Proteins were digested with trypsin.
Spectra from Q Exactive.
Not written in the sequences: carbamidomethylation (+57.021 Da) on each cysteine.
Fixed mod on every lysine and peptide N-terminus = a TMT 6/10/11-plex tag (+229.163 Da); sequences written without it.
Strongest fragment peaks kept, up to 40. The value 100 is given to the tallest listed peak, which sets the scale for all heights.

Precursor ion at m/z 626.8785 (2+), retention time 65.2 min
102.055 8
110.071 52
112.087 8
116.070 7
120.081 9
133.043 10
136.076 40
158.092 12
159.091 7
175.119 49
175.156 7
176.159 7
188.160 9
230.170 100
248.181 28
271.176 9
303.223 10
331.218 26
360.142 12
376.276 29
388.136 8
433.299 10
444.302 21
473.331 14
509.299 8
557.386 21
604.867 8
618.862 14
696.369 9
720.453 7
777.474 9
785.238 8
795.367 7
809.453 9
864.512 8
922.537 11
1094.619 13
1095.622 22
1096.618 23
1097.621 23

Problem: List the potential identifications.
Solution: TIIYGSTIR
Confidence in the match: 0.99

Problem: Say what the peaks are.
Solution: 175.12 -> y1 +R, 696.37 -> y6, 809.45 -> y7 +I, 922.54 -> y8 +I, 331.22 -> b1 +T, 444.30 -> b2 +I, 557.39 -> b3 +I, 720.45 -> b4 +Y, 777.47 -> b5 +G, 864.51 -> b6 +S, 158.09 -> y1-NH3, 271.18 -> y2-NH3, 303.22 -> a1, 112.09 -> imm. R-NH3, 136.08 -> imm. Y, 230.17 -> intact tag

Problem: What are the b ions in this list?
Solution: b1, b2, b3, b4, b5 and b6.

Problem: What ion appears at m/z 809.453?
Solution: That's y7 at m/z 809.453, in other words the last 7 residues (IYGSTIR), charge 1+.

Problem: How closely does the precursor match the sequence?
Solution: Referenced to the computed m/z of 626.8768, the error is +2.8 ppm.